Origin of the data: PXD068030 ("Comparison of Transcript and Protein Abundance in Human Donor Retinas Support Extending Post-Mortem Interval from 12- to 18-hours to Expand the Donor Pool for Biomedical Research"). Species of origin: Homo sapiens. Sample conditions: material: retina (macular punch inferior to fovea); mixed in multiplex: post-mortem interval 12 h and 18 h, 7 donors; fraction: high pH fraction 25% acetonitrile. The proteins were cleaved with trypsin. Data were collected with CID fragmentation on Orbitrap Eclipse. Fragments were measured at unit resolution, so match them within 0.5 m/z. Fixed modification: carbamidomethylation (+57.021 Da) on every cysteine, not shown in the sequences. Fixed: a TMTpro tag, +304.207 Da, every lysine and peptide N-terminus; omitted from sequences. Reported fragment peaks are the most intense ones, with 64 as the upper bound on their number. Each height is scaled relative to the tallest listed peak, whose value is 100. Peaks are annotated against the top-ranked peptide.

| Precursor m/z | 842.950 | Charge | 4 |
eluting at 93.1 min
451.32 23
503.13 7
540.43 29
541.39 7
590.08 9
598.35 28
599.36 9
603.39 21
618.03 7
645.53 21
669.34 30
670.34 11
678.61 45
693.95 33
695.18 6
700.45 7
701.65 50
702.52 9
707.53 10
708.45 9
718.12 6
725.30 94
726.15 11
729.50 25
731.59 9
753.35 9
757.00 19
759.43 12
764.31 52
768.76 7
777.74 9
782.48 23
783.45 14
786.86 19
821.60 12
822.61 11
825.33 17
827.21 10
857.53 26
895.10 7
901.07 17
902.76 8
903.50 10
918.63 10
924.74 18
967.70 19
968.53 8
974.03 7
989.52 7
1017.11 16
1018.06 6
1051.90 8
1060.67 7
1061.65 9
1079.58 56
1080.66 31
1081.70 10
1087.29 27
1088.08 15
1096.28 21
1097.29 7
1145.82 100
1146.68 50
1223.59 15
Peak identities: 451.32 (y1+), 540.43 (y7++), 590.08 (y8++), 598.35 (y2+), 599.36 (y2+ M+1), 669.34 (y3+), 670.34 (y3+ M+1), 700.45 (b10++), 729.50 (b4-H2O+), 757.00 (b11++), 782.48 (y4+), 783.45 (y4+ M+1), 821.60 (b12++), 967.70 (b14++), 1017.11 (b15++), 1060.67 (b16++), 1061.65 (y7-H2O+), 1079.58 (y7+), 1080.66 (y7+ M+1), 1096.28 (b17++), 1145.82 (b18++)
Possible sequences:
  VDIDDHTDLAIEYEVSAVPTVLAM(ox)K | 99%
Theoretical neutral mass: 3367.7718 Da
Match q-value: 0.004
From protein: Thioredoxin, mitochondrial (TXN2, Q99757)
Taxon: Homo sapiens
Observed mass: 3367.771 Da